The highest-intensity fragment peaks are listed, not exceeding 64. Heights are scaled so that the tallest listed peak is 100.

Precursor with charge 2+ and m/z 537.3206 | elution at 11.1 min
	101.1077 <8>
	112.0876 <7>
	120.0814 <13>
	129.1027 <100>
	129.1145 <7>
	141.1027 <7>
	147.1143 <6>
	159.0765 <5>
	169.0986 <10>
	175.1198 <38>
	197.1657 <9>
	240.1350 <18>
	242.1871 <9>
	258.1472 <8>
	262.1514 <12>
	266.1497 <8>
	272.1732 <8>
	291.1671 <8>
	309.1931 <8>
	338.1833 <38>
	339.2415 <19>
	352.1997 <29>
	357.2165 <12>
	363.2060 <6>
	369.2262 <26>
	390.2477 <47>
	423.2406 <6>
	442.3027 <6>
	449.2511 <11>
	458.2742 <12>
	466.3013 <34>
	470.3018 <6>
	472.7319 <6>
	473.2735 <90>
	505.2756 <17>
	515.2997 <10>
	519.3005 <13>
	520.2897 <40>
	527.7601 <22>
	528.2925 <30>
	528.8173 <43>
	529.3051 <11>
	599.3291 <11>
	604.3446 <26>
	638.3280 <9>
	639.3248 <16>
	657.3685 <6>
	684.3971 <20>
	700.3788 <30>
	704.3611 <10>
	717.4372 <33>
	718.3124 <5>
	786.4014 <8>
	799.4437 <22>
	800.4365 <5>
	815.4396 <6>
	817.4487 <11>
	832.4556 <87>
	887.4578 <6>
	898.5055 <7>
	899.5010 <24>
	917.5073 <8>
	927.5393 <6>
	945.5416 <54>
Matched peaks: 147.11 (y1+ +K) | 390.25 (y3+ +SR) | 505.28 (y4+ +D) | 604.34 (y5+ +V) | 717.44 (y6+ +I) | 832.46 (y7+ +D) | 945.54 (y8+ +L) | 473.27 (y8++) | 242.19 (b2+ +KL) | 357.22 (b3+ +D) | 470.30 (b4+ +I) | 684.40 (b6+ +VD) | 927.54 (b8+ +SR) | 129.10 (y1-H2O+) | 815.44 (y7-NH3+) | 101.11 (a1+) | 442.30 (a4+) | 112.09 (Imm-R-NH3) | 129.11 (Imm-R)
Call: KLDIVDSRK
Match confidence: confident, 99%
Mods: none
Formula: C46H84N14O15
Calculated mass: 1072.6241 Da
Precursor error: +2.4 ppm
Intensity explained: 44%
Backbone bonds with an ion: 7 of 8
Precursor neutral mass: 1072.627 Da

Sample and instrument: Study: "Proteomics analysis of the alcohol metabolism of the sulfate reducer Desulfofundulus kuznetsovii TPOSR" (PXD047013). Species: Desulfofundulus sp. TPOSR. Experimental condition: strain: TPOSR (DSM 110707); genome: GCF_011393055.1; material: cells; treatment: lactate (20 mM) as electron donor; time: mid-exponential phase. Digestion: trypsin. The measurements used Orbitrap Exploris 480 as the mass spectrometer and HCD for fragmentation.